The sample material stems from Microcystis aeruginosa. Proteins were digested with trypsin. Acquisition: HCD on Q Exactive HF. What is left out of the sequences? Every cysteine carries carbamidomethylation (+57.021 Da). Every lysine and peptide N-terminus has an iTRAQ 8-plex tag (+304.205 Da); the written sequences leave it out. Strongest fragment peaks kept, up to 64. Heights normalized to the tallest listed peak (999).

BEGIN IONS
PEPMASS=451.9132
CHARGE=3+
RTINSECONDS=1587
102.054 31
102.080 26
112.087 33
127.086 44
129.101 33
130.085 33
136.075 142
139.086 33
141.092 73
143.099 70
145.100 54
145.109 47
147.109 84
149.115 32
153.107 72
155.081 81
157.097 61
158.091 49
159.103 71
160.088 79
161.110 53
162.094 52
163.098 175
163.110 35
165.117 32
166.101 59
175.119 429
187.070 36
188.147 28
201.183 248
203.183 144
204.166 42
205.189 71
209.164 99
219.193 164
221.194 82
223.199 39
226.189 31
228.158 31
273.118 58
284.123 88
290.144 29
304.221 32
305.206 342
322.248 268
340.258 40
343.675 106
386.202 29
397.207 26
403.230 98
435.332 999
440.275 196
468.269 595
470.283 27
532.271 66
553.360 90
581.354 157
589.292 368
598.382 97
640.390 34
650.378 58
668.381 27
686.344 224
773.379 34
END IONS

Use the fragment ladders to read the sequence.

Converting the precursor at m/z 451.9132 (3+) to neutral mass gives 1352.718 Da.

Take water plus a proton (19.018) as the start and read the y series from the C-terminus:
y1 175.119: +156.101 = R
y2 290.144: +115.025 = D
y3 403.230: +113.086 = L/I
y4 532.271: +129.041 = E
y5 589.292: +57.021 = G
y6 686.344: +97.052 = P
y7 773.379: +87.035 = S
End of the y ladder to MH+: 580.35 = a gap that may be L/I + Y, after taking off the terminal +304.21 (this step gives no order)

In the b series, reading runs from the N-terminus and begins at a proton (1.007):
b1 468.269: +467.262 = Y with the terminal +304.21
b2 581.354: +113.085 = L/I
b3 668.381: +87.027 = S

The matched peptide is YLSPGELDR, calculated mass 1352.724 Da. Telling L from I takes more than these masses.

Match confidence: almost certain, 99%
Identified fragments: {"102.054": "immonium E", "112.087": "immonium R-NH3", "136.075": "immonium Y", "158.091": "y(1)-NH3", "175.119": "y(1)", "273.118": "y(2)-NH3", "284.123": "internal PGE", "290.144": "y(2)", "343.675": "y(6)++", "386.202": "y(3)-NH3", "397.207": "internal PGEL", "403.230": "y(3)", "440.275": "a(1)", "468.269": "b(1)", "532.271": "y(4)", "553.360": "a(2)", "581.354": "b(2)", "589.292": "y(5)", "640.390": "a(3)", "650.378": "b(3)-H2O", "668.381": "b(3)", "686.344": "y(6)", "773.379": "y(7)"}